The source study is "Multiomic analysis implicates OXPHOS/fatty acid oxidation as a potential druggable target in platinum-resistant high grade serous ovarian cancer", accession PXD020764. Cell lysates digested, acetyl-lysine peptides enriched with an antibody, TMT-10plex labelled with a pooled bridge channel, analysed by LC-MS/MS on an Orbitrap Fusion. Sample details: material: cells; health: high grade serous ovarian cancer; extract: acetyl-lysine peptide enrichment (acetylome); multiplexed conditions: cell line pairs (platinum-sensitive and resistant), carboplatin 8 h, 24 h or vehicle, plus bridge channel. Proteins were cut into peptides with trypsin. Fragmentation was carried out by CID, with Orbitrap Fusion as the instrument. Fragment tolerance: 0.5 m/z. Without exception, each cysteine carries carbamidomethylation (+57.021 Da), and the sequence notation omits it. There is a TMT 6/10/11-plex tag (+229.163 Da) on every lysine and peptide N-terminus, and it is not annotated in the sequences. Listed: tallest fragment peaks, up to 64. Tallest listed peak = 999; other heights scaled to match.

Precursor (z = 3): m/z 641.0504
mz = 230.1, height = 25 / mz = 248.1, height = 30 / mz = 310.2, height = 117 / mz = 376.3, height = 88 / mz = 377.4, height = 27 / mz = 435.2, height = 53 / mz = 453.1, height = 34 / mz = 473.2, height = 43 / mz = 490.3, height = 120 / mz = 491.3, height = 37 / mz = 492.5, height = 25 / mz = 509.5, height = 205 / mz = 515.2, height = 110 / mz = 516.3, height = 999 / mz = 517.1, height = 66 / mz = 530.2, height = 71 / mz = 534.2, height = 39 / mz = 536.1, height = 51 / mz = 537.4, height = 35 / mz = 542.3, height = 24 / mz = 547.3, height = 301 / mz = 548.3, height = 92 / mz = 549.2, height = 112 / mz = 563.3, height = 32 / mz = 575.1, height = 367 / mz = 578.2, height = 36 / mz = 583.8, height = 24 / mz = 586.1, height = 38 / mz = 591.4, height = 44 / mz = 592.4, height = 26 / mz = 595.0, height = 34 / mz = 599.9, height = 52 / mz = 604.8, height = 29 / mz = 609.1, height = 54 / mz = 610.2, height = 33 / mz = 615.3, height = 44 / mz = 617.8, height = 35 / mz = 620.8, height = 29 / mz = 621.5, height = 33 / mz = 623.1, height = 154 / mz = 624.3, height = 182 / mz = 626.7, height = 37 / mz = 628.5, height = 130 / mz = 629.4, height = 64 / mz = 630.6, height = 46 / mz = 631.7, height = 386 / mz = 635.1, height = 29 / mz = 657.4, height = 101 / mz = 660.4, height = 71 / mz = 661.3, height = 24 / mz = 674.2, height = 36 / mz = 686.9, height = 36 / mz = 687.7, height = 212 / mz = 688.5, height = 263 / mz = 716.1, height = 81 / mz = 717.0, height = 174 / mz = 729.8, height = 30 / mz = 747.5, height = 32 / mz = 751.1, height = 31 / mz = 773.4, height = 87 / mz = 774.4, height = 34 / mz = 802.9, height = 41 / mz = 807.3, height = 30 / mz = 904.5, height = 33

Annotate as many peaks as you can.
376.3 y1 | 490.3 y2 | 547.3 y3 | 660.4 y4 | 575.1 b9++ | 631.7 b10++ | 687.7 b11++ | 509.5 y7++ or b8++ | 773.4 y5 or b13++ | 377.4 y1 isotope | 491.3 y2 isotope | 548.3 y3 isotope | 661.3 y4 isotope

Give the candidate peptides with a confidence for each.
YGAANVVIMLIGNK (0.99)

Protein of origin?
Ras-related protein Rab-19 (RAB19, A4D1S5), residues 118 to 131.

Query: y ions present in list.
y1, y2, y3 and y4.

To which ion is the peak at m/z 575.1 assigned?
The signal at m/z 575.1 corresponds to b9++, namely the first 9 residues (YGAANVVIM), charge 2+.